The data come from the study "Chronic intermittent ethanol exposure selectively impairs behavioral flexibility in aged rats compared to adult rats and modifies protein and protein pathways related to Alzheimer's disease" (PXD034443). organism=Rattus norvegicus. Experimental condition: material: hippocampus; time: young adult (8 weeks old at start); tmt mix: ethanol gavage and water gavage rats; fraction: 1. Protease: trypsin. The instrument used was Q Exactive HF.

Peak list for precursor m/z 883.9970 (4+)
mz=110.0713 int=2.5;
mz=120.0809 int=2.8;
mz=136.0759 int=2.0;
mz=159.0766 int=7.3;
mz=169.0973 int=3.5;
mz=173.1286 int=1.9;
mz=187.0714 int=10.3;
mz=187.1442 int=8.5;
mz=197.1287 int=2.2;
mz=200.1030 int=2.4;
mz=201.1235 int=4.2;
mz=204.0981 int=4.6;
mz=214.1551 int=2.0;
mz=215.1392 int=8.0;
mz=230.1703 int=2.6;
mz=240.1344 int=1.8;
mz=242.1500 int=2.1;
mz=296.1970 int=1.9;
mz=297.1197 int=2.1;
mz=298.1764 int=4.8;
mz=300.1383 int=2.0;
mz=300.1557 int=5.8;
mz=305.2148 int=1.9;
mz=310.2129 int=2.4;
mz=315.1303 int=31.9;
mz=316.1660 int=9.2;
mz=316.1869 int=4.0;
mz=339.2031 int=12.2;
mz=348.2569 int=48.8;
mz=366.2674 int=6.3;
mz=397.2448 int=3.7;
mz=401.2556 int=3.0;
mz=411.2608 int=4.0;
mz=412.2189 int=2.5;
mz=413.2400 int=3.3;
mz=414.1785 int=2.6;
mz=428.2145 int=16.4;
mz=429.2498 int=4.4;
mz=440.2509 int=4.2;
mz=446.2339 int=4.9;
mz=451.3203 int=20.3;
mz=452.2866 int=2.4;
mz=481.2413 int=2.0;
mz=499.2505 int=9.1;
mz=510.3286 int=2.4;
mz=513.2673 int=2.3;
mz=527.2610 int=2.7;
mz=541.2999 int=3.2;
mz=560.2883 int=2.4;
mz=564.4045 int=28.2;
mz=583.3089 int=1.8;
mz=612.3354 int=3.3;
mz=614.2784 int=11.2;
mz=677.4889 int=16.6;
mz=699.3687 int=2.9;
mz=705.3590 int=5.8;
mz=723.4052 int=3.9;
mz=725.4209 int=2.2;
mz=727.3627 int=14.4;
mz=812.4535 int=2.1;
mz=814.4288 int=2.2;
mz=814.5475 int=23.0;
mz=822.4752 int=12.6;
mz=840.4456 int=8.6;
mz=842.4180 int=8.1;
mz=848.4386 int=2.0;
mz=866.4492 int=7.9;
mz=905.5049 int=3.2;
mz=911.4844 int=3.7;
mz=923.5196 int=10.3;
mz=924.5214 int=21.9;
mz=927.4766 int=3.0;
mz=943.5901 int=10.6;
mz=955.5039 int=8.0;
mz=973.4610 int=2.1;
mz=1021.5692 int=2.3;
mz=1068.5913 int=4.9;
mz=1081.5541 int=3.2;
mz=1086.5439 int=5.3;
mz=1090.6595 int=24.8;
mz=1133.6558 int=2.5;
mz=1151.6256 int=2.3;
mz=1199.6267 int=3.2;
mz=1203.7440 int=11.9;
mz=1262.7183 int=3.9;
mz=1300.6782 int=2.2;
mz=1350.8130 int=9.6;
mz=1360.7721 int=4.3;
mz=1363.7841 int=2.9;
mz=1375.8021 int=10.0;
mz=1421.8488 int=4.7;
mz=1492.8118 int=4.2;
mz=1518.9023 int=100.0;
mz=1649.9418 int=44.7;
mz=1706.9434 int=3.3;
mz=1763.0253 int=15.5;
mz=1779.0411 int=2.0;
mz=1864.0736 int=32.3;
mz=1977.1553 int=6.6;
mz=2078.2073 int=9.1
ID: DAQIADILSTAGTVVTITIMPAFIFEHIIK(+304.21) (very strong)
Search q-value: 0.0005
From protein: Syntenin-1 (Sdcbp, Q9JI92)
Residues: 253-282
Organism: Rattus norvegicus
Measured neutral mass: 3531.959 Da
Order not shown by the fragments: D1-A2, T10-V15
What each peak is:
| m/z | ion |
|---|---|
| 110.0713 | immonium H |
| 120.0809 | immonium F |
| 159.0766 | a2 |
| 169.0973 | int. PA |
| 173.1286 | int. LS-CO |
| 187.0714 | b2 |
| 187.1442 | int. TI-CO |
| 197.1287 | int. TI-H2O |
| 200.1030 | int. AQ |
| 201.1235 | int. LS |
| 214.1551 | int. QI-CO |
| 215.1392 | int. TI |
| 242.1500 | int. QI |
| 297.1197 | b3-H2O |
| 298.1764 | int. TIT-H2O |
| 300.1383 | int. MPA |
| 300.1557 | int. IAD |
| 305.2148 | cleaved tag |
| 315.1303 | b3 |
| 316.1660 | int. PAF |
| 316.1869 | int. TIT |
| 413.2400 | int. IADI |
| 414.1785 | int. FEH |
| 428.2145 | b4 |
| 429.2498 | int. PAFI |
| 451.3203 | y1 |
| 481.2413 | b5-H2O |
| 499.2505 | b5 |
| 527.2610 | int. IFEH |
| 564.4045 | y2 |
| 614.2784 | b6 |
| 677.4889 | y3 |
| 699.3687 | a7 |
| 705.3590 | int. PAFIFE |
| 727.3627 | b7 |
| 812.4535 | a8 |
| 814.5475 | y4 |
| 840.4456 | b8 |
| 927.4766 | b9 |
| 943.5901 | y5 |
| 1081.5541 | b11-H2O |
| 1090.6595 | y6 |
| 1203.7440 | y7 |
| 1350.8130 | y8 |
| 1421.8488 | y9 |
| 1518.9023 | y10 |
| 1649.9418 | y11 |
| 1763.0253 | y12 |
| 1864.0736 | y13 |
| 1977.1553 | y14 |
| 2078.2073 | y15 |